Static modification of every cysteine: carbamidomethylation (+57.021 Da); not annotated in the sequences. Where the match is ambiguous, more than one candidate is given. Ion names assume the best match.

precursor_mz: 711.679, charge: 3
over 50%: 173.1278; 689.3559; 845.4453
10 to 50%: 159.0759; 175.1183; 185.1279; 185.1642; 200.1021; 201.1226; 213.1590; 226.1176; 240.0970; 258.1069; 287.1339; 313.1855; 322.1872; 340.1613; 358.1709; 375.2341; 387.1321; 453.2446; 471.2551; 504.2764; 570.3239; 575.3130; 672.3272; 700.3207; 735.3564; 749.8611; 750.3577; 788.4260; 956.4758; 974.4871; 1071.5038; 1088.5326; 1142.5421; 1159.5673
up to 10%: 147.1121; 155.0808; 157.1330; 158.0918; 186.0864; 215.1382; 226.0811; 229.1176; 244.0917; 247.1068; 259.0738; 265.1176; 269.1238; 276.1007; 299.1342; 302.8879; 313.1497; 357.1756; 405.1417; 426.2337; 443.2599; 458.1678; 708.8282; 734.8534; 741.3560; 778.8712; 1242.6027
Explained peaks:
157.1330	int(AL-CO)
158.0918	y1-NH3
159.0759	b2
173.1278	int(SI-CO)
175.1183	y1
185.1279	int(AL)
185.1642	int(LV-CO)
186.0864	int(AN)
200.1021	int(AQ)
201.1226	int(SI)
213.1590	int(LV)
226.0811	int(NE-H2O)
229.1176	int(VE)
240.0970	int(EQ-H2O)
244.0917	int(NE)
258.1069	int(EQ)
269.1238	b3-H2O
276.1007	int(QM[Oxidation])
287.1339	b3
313.1855	int(QAL)
340.1613	b4-H2O
357.1756	int(VEQ)
358.1709	b4
375.2341	y3
387.1321	int(EQM[Oxidation]-H2O)
405.1417	int(EQM[Oxidation])
443.2599	a5
453.2446	b5-H2O
471.2551	b5
504.2764	y4
570.3239	b6
575.3130	y5
672.3272	y6-NH3
689.3559	y6
708.8282	y13-H2O²⁺
788.4260	y7
845.4453	y8
956.4758	y9-H2O
974.4871	y9
1071.5038	y10-NH3
1088.5326	y10
1142.5421	y11-NH3
1159.5673	y11
1242.6027	y12-CH4SO
Possible identities:
* SAQALVEQM[Oxidation]ANEGVNAESIR, secure
Calculated mass: 2132.0168 Da
Matched intensity: 85%

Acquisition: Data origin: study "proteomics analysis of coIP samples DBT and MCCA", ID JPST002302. Origin (species): Mus musculus. Sample details: genotype: wild type; treatment: anti-MCCA antibody pull-down. Protein digestion was performed with trypsin. MS instrument: Q Exactive | fragmentation: HCD.